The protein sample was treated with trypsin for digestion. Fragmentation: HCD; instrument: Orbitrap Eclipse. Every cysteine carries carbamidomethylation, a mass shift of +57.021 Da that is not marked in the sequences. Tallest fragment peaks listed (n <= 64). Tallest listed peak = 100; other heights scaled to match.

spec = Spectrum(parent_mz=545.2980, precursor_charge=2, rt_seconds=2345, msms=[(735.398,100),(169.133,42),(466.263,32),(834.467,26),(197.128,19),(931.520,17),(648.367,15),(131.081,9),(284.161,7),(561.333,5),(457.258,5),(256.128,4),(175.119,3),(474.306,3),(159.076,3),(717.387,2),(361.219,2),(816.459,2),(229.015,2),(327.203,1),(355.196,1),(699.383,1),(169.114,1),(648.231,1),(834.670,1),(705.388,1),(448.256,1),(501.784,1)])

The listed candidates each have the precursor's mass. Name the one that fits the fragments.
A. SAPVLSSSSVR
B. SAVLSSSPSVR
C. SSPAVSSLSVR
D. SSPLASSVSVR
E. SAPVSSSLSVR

Answer: E

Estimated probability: 99%
Peak annotations: y1 = 175.12 | y3 = 361.22 | y4 = 474.31 | y5 = 561.33 | y6 = 648.37 | y7 = 735.40 | y8 = 834.47 | y9 = 931.52 | y9 2+ = 466.26 | y10 2+ = 501.78 | b2 = 159.08 | b3 = 256.13 | b4 = 355.20 | y7-H2O = 717.39 | y8-H2O = 816.46 | y9-H2O 2+ = 457.26 | a2 = 131.08 | a4 = 327.20 | int. PV-CO = 169.13 | int. PV = 197.13 | int. PVS = 284.16